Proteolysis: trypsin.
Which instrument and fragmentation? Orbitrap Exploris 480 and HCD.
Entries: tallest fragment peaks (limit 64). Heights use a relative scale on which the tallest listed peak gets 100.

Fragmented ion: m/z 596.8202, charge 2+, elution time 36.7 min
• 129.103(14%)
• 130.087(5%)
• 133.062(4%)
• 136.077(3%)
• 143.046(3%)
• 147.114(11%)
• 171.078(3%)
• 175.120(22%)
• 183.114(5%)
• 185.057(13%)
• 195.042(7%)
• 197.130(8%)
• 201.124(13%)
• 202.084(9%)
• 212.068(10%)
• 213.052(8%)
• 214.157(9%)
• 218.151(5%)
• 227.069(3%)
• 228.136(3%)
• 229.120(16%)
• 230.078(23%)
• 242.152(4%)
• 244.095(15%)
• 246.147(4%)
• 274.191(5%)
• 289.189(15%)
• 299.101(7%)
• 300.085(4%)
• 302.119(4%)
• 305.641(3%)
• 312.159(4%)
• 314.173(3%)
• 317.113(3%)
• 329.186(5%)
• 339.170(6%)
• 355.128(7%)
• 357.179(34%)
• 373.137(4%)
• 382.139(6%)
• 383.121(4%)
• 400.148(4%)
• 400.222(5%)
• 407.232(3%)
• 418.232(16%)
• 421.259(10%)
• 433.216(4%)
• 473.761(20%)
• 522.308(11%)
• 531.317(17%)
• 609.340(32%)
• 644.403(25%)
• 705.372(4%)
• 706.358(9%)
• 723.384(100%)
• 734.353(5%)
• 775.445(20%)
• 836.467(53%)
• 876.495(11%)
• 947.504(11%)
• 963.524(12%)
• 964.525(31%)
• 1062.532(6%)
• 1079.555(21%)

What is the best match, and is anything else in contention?
LDQINSTFVR
Reliability: very strong
Next best: n/a

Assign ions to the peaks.
723.384 → y6
836.467 → y7
357.179 → b3
609.340 → y5
964.525 → y8
175.120 → y1
1079.555 → y9
473.761 → y8-H2O²⁺
229.120 → b2
244.095 → internal DQ
201.124 → a2
947.504 → y8-NH3
522.308 → y4
421.259 → y3
202.084 → internal NS
214.157 → internal QI-CO
706.358 → y6-NH3
339.170 → b3-H2O
1062.532 → y9-NH3
329.186 → a3
274.191 → y2
242.152 → internal QI
705.372 → y6-H2O
228.136 → internal IN

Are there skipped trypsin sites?
No missed sites.

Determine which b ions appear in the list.
b2 and b3.

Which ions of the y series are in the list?
y1, y2, y3, y4, y5, y6, y7, y8 and y9.

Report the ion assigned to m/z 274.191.
m/z 274.191 is identified as y2, representing the last 2 residues (VR), charge 1+.